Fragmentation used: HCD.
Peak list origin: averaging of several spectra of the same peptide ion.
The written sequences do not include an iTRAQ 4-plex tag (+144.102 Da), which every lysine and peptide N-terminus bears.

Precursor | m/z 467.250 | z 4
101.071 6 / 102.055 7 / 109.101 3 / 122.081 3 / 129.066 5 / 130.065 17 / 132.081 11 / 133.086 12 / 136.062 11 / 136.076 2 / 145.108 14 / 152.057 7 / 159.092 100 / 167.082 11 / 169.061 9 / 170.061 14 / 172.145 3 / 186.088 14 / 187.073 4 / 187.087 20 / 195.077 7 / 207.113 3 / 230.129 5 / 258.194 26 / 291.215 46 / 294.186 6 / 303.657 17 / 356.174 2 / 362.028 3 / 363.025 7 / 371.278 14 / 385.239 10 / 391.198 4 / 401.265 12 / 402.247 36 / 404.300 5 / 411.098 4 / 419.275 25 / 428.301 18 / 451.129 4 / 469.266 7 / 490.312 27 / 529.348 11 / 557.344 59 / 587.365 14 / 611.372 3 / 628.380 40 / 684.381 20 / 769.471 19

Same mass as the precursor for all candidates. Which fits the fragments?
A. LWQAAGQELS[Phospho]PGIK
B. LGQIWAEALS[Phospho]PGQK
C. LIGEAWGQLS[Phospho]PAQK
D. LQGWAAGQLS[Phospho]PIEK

C, LIGEAWGQLS[Phospho]PAQK. Matched b and y ions by option: 3 for A, 3 for B, 10 for C and 2 for D.

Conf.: confident
Peak assignments: y1 at 291.215 | y2 at 419.275 | y3 at 490.312 | y4 at 587.365 | y4²⁺ at 294.186 | b1 at 258.194 | b2 at 371.278 | b3 at 428.301 | b4 at 557.344 | b5 at 628.380 | y2-H2O at 401.265 | y2-NH3 at 402.247 | y6-H3PO4 at 769.471 | y6-H3PO4²⁺ at 385.239 | a4 at 529.348 | internal-GE-H2O at 169.061 | internal-GQ at 186.088 | internal-GE at 187.073 | Q immonium at 101.071 | E immonium at 102.055 | W immonium at 159.092 | whole tag at 145.108